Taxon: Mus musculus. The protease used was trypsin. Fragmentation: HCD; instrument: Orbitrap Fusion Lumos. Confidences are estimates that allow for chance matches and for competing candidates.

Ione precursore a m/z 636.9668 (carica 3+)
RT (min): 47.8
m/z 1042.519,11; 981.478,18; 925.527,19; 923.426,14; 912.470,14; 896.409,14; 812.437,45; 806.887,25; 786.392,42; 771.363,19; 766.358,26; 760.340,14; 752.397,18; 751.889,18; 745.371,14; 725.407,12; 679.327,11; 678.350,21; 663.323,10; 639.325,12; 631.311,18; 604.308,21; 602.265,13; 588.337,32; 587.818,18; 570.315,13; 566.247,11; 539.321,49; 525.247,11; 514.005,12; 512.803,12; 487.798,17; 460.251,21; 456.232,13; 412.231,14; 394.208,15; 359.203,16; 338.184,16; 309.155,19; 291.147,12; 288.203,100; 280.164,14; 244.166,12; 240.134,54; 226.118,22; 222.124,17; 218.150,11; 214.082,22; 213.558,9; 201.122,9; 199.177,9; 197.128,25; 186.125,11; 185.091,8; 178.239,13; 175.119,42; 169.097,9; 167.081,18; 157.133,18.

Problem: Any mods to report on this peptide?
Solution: Yes, the following: cyclisation to pyroglutamate on the N-terminus and phosphorylation on S3.

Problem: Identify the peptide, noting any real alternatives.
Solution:
1) (-17.03)-QKS(+79.97)FSEDVISHKGDLR	0.99

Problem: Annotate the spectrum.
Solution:
175.119: y1
186.125: int. KG
201.122: int. IS
222.124: b2-H2O
240.134: b2
288.203: y2
309.155: b3-H3PO4
338.184: int. ISH
456.232: b4-H3PO4
460.251: y4
512.803: y9(2+)
570.315: y10(2+)
588.337: y5
604.308: precursor-H3PO4(3+)
678.350: y12(2+)
725.407: y6
751.889: y13(2+)
752.397: y13(2+) 13C
786.392: y14-H3PO4(2+)
812.437: y7
925.527: y8

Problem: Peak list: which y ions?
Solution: y1, y2, y4, y5, y6, y7, y8, y9, y10, y12 and y13.